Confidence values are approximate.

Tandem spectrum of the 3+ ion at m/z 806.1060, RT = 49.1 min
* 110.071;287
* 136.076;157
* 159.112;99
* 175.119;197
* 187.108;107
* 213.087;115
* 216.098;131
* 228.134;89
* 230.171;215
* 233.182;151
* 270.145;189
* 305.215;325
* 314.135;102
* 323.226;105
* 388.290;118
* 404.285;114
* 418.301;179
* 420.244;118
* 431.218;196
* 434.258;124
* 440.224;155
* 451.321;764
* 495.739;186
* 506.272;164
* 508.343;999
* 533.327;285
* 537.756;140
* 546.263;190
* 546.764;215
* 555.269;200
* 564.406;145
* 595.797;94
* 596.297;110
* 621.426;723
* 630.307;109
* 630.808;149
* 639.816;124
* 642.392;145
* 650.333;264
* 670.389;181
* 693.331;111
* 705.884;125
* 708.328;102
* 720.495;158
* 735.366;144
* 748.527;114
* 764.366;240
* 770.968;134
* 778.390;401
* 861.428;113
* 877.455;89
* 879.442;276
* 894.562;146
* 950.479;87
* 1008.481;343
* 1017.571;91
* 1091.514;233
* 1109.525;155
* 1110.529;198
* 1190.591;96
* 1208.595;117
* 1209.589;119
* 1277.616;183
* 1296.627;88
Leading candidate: (+304.21)-ETDQTETVSVQSSVLGK(+304.21) [0.99]
Modified residues: a TMTpro tag on the N-terminus and a TMTpro tag on K17; Monoisotopic mass: 2415.2990 Da; Share of listed intensity explained: 52%; Stretches of unproven order: T2-D3, S9-Q11
Peak identities: 508.343 y2 | 451.321 y1 | 621.426 y3 | 778.390 b4 | 1008.481 b6 | 305.215 intact tag | 879.442 b5 | 650.333 b3 | 1091.514 b7-H2O | 1110.529 b7 iso1 | 431.218 TETV internal | 1277.616 b9-H2O | 720.495 y4 | 1109.525 b7 | 894.562 y6 | 216.098 QS internal | 434.258 b1 | 1209.589 b8 iso1 | 1208.595 b8 | 861.428 b5-H2O | 187.108 VS internal | 159.112 VS-CO internal | 1190.591 b8-H2O | 228.134 VQ internal

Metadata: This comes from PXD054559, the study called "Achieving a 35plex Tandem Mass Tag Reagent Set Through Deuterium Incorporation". organism=Homo sapiens. Experimental condition: material: cells. The protein sample was treated with trypsin for digestion. Fragmented by HCD.